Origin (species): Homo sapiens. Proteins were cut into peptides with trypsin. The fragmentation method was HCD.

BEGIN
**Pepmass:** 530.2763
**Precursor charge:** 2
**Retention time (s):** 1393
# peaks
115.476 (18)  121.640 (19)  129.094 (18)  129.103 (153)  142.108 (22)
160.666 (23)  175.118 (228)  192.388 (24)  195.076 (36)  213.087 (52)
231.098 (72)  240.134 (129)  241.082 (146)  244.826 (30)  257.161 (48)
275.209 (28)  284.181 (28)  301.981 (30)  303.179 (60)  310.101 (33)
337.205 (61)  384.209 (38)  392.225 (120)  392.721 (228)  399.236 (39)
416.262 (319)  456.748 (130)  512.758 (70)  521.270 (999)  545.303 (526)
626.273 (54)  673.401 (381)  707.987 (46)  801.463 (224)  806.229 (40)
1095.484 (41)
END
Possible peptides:
  EEQKELQR [99%]
Mods: none
Theoretical neutral mass: 1058.5356 Da
Bonds covered: 6 of 7
Protein match: Nitric oxide synthase-interacting protein (NOSIP, Q9Y314)
Taxon: Homo sapiens
Measured neutral mass: 1058.538 Da
Order taken from the database: none
Fragment ions:
y1	175.118
a2	231.098
b2-H2O	241.082
QK internal	257.161
y2	303.179
y5++	337.205
y6-H2O++	392.225
y6-NH3++	392.721
y3-NH3	399.236
y3	416.262
y7-H2O++	456.748
parent-H2O++	521.270
y4	545.303
b5-H2O	626.273
y5	673.401
y6	801.463